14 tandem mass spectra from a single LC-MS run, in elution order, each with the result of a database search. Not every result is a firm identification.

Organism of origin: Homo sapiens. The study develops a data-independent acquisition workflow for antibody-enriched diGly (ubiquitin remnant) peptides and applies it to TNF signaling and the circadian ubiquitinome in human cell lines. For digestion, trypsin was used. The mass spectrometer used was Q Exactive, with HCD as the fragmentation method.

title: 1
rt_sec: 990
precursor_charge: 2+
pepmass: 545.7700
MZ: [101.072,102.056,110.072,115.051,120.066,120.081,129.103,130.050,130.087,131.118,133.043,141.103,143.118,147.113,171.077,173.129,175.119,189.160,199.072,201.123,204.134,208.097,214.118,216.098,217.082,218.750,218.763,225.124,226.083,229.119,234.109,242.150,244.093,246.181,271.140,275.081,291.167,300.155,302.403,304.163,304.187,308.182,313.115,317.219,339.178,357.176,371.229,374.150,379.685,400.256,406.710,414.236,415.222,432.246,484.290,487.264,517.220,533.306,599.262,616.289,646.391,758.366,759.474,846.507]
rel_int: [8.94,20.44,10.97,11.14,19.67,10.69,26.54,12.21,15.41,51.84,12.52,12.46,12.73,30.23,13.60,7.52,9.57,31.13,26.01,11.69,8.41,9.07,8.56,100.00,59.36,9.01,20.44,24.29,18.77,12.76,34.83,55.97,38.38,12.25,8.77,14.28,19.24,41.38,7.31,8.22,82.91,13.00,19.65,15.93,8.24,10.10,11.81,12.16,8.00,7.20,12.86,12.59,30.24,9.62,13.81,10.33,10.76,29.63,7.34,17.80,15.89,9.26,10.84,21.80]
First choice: no peptide assigned

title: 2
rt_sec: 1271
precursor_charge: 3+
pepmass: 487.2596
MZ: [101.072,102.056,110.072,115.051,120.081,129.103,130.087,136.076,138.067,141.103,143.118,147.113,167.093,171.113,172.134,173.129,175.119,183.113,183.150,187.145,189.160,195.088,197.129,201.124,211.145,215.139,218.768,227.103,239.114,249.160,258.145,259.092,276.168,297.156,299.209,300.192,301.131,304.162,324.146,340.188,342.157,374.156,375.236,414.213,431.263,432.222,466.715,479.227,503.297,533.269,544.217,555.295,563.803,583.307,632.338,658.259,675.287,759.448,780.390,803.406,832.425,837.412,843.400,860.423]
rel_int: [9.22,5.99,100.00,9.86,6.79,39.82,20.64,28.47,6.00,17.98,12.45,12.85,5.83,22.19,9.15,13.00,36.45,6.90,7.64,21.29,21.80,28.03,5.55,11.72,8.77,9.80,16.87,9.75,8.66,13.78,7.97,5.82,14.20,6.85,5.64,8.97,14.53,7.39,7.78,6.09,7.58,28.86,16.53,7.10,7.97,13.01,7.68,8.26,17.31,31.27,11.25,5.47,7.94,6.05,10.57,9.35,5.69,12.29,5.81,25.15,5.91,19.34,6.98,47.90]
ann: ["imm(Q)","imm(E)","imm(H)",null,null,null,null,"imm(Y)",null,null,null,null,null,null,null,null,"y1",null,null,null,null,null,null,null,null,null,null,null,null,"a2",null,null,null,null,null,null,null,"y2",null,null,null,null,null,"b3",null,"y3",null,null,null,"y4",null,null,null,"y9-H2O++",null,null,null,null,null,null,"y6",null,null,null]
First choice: LYHTLGK[GG]TQER
Probability correct: 75%

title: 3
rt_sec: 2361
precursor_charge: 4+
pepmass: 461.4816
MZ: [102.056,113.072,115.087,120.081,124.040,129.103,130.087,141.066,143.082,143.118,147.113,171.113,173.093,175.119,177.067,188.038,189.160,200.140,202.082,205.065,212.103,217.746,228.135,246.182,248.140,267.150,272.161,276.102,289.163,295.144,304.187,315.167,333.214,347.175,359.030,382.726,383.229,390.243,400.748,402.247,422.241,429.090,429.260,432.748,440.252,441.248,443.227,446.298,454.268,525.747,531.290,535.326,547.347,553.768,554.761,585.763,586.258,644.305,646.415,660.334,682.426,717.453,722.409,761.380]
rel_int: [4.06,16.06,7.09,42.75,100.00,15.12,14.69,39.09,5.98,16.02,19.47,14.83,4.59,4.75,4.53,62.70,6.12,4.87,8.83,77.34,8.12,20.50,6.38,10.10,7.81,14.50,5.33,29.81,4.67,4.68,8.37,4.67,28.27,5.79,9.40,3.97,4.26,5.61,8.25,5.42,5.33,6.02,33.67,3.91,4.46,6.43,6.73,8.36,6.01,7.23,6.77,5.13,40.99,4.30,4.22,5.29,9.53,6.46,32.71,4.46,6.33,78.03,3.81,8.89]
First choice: no reliable match
Part of the spectrum fits: GM[Oxidation]AVTISVK [z=2] - y1 at 147.113; b2 at 205.065; y2 at 246.182; b3 at 276.102; y3 at 333.214; y4 at 446.298; y5 at 547.347; y6 at 646.415; y7 at 717.453

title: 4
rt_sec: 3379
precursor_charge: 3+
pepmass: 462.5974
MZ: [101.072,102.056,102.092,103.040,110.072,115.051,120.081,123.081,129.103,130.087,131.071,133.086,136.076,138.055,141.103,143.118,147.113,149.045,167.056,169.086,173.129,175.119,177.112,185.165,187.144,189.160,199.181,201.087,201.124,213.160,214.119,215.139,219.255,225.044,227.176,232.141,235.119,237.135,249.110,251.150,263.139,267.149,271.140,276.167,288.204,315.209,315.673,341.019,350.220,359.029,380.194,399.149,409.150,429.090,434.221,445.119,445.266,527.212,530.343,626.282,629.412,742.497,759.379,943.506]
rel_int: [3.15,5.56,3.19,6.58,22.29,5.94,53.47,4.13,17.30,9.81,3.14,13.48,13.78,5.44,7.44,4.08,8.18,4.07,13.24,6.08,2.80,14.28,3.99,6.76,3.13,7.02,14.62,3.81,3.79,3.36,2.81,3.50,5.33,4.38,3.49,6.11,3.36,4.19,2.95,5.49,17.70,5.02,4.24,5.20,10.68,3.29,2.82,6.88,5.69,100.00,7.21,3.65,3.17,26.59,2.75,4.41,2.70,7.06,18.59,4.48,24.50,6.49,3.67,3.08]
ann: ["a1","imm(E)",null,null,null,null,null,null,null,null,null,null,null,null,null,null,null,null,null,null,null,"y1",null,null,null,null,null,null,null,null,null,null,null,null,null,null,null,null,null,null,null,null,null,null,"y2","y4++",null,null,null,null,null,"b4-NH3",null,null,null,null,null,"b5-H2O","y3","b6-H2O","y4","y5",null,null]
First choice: QSAEEVIVK[GG]LR
Probability correct: 90%

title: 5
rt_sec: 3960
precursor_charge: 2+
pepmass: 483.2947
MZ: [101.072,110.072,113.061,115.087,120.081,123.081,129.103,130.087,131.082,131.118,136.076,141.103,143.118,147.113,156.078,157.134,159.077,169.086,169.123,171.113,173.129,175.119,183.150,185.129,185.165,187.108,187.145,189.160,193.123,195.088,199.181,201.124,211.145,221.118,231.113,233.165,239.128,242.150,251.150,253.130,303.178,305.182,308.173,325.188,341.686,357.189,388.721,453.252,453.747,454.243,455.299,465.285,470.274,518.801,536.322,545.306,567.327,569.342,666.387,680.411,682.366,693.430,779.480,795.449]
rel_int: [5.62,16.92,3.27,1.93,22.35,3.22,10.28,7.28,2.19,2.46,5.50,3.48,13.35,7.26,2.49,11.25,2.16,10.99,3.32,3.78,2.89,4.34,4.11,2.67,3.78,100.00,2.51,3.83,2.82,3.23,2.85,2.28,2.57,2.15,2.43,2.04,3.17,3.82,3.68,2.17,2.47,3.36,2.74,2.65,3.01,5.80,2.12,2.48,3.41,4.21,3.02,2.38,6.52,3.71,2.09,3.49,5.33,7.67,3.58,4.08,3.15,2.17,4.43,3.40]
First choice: no peptide assigned

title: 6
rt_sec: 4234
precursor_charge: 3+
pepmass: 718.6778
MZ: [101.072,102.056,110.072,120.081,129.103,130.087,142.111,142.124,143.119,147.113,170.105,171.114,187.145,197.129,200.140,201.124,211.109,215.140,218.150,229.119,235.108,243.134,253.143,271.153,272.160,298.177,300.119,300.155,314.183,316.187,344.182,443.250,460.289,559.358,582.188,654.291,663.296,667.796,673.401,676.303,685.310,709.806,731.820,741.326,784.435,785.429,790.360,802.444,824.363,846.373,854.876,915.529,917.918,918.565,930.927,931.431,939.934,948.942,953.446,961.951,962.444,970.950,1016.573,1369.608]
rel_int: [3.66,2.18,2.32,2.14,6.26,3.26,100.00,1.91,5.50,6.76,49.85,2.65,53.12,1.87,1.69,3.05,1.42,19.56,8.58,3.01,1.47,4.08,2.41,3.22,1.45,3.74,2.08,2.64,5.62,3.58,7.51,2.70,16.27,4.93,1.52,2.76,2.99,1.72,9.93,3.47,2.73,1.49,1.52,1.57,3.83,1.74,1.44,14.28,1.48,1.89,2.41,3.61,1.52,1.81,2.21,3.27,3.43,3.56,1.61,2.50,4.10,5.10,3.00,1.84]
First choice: no peptide assigned

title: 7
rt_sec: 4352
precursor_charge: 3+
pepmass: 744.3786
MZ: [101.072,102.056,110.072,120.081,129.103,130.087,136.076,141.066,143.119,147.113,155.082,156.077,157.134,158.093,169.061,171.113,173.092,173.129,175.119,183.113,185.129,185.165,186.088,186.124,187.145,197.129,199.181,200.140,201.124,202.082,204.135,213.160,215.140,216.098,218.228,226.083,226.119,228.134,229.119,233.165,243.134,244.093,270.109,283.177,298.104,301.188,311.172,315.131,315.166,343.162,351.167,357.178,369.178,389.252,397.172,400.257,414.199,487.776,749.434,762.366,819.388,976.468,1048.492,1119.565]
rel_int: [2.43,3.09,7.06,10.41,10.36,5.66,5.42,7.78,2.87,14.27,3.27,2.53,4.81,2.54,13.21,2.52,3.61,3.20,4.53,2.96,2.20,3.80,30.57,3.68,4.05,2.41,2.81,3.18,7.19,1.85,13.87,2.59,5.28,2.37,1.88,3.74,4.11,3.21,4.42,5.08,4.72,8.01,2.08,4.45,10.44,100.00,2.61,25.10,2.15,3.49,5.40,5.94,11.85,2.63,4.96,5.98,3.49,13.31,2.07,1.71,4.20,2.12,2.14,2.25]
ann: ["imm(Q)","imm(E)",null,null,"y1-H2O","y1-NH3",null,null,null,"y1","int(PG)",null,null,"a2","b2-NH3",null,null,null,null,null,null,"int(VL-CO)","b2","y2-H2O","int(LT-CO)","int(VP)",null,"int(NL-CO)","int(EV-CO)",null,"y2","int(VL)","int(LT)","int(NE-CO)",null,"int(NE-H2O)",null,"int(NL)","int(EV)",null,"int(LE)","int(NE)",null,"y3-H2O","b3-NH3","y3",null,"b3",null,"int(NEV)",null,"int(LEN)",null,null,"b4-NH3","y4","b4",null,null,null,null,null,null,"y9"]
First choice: ANEVLENLTQGK[GG]M[Oxidation]C[Carbamidomethyl]LVPGK
Probability correct: 90%

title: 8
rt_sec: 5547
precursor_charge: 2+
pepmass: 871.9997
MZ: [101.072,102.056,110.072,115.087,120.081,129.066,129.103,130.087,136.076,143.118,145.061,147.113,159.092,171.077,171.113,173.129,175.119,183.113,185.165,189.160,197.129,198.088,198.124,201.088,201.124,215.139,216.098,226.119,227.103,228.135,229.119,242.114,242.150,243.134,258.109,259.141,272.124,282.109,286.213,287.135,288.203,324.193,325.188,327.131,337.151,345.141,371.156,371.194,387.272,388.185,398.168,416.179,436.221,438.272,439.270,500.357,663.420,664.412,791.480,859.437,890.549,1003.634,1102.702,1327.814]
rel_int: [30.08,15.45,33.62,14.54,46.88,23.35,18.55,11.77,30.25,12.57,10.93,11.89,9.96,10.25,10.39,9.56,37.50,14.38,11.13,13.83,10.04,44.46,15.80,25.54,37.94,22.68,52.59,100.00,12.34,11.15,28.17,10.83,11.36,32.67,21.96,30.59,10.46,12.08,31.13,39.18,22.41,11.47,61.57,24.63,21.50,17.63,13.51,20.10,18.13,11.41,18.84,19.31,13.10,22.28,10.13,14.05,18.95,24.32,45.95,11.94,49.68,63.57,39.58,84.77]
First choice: unidentified

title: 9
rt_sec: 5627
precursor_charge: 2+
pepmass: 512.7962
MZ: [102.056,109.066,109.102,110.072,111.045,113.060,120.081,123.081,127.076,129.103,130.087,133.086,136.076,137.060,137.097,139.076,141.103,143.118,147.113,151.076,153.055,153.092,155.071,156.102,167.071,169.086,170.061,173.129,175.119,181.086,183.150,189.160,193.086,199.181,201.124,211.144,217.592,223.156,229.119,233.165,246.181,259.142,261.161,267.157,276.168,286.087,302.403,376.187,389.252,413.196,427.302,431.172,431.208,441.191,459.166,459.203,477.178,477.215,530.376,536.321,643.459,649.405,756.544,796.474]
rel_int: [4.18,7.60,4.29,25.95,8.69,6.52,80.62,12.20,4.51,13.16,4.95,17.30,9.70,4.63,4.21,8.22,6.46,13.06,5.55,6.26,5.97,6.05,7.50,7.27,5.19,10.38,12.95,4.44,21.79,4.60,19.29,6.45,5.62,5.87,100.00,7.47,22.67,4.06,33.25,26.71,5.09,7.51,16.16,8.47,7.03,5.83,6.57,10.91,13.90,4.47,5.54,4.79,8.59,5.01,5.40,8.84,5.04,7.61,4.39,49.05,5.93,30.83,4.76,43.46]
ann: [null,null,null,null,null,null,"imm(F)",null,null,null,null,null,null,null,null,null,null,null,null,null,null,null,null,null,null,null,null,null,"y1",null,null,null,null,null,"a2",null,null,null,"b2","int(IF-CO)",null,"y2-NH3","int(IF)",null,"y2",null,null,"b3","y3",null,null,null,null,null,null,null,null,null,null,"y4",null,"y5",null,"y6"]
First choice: DIFLFITR
Probability correct: 90%

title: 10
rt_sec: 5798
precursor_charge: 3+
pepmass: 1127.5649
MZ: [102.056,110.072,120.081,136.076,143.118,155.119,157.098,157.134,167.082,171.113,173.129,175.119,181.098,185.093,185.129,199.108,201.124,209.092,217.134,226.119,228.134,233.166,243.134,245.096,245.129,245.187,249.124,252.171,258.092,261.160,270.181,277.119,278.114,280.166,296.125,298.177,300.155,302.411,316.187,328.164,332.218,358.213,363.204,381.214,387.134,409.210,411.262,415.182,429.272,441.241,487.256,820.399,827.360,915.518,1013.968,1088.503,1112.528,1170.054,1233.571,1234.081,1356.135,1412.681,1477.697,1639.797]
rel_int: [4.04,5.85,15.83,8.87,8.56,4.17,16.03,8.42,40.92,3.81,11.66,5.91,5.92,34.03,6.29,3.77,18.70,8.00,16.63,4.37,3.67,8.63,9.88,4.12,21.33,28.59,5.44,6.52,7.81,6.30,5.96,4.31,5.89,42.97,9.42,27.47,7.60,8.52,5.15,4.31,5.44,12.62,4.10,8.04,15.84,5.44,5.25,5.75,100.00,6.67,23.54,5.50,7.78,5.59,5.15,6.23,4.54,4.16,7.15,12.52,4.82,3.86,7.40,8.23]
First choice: unidentified

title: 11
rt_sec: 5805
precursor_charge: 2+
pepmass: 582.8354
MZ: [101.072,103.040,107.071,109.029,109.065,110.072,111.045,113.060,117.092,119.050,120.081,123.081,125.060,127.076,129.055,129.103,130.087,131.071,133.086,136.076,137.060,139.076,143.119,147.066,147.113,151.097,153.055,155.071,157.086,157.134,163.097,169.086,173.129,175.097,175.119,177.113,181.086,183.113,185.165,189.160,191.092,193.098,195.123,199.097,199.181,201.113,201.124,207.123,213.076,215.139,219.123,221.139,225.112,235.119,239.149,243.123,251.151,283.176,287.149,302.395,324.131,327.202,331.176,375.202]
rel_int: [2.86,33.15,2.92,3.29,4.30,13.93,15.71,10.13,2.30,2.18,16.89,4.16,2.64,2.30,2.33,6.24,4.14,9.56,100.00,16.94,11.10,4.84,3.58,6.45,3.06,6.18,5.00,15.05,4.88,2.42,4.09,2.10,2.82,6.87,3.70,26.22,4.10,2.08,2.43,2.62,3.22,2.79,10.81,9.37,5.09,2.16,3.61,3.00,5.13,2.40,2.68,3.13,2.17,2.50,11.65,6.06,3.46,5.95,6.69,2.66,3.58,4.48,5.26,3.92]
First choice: not identified

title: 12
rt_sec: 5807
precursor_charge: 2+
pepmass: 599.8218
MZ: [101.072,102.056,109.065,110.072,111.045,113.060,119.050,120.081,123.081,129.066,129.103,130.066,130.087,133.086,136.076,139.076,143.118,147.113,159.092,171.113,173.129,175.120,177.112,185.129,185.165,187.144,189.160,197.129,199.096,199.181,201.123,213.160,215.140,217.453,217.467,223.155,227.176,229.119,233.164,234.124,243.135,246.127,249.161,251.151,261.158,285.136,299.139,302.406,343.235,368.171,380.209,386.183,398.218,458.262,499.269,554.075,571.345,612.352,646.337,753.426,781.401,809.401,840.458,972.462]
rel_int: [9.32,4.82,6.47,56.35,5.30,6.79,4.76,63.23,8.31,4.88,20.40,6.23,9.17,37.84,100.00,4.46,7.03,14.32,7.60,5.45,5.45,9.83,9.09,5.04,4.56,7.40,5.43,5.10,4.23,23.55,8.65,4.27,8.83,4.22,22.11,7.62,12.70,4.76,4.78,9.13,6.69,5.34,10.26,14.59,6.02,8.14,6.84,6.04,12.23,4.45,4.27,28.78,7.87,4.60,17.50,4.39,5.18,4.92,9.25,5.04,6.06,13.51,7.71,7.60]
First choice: no confident match

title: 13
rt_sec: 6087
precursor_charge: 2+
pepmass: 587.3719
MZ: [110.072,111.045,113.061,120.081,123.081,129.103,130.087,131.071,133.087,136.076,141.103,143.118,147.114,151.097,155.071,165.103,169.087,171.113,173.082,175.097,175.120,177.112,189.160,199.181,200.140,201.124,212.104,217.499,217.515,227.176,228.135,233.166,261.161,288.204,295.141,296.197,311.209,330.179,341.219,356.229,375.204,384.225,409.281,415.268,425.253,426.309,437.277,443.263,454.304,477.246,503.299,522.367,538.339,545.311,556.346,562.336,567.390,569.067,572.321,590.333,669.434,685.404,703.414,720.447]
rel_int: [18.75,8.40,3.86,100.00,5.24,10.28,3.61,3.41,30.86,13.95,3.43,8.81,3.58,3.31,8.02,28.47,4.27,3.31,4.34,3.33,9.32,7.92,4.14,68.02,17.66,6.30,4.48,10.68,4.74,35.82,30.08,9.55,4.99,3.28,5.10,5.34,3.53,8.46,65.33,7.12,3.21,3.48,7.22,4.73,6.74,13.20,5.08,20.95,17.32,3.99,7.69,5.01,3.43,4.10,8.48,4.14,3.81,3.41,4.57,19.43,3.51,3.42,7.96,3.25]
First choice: unknown

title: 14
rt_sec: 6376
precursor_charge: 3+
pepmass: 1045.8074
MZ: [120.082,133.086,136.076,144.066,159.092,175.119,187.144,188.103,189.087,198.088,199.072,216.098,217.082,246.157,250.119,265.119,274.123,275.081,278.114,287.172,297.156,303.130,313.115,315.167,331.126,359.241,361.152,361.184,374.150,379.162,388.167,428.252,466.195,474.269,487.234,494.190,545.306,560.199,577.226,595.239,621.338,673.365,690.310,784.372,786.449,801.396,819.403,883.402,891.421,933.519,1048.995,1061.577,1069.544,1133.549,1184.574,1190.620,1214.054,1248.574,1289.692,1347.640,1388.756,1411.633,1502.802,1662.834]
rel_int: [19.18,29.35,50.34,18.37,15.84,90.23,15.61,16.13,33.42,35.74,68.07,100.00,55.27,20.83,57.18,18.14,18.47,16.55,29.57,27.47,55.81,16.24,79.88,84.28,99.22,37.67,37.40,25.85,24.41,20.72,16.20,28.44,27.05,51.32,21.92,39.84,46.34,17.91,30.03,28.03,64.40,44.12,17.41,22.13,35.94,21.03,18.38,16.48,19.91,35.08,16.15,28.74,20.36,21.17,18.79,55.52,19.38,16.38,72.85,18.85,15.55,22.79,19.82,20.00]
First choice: none found
Part of the spectrum fits: NTVLC[Carbamidomethyl]NVVEQFLQADLAR [z=2] - y1 at 175.119; b2 at 216.098; y2 at 246.157; b3 at 315.167; y3 at 359.241; b4 at 428.252; y4 at 474.269; y5 at 545.306; y6 at 673.365; y7 at 786.449; b7 at 801.396; y8 at 933.519; y9 at 1061.577; y10 at 1190.620; y11 at 1289.692; y12 at 1388.756; y13 at 1502.802; y14 at 1662.834